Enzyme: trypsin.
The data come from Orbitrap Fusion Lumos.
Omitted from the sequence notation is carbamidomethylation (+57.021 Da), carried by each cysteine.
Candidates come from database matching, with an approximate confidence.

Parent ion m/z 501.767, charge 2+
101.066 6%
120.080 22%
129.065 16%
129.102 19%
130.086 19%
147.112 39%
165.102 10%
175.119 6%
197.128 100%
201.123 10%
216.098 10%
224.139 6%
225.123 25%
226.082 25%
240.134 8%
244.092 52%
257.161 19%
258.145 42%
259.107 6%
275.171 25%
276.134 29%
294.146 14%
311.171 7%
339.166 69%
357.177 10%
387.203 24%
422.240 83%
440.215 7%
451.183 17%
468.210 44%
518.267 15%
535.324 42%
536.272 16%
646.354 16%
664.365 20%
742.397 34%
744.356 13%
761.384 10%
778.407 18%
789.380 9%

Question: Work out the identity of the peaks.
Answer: y1 at 147.11, y2 at 275.17, y3 at 422.24, y4 at 535.32, y5 at 664.37, y6 at 778.41, b2 at 225.12, b3 at 339.17, b4 at 468.21, y1-H2O at 129.10, y1-NH3 at 130.09, y2-H2O at 257.16, y2-NH3 at 258.15, y5-H2O at 646.35, y6-NH3 at 761.38, b4-NH3 at 451.18, a2 at 197.13, a3 at 311.17, a4 at 440.22, internal NE-CO at 216.10, internal NE-H2O at 226.08, internal NE at 244.09, internal FQ at 276.13, internal INE at 357.18, Imm-F at 120.08

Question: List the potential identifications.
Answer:
1. (-17.03)-QINEIFQK | 99%

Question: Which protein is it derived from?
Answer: Cystatin domain-containing protein (g.24087, A0A1B6F5A4, Cuerna arida), residues 37 to 44; it is shared, with other genes numbering 2.

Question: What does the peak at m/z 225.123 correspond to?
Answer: You are looking at b2 at m/z 225.123, which corresponds to the first 2 residues (QI), charge 1+.

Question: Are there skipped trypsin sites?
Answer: Count: 0.

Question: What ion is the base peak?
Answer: The signal at m/z 197.128 corresponds to a2, namely the first 2 residues (QI), charge 1+, minus CO.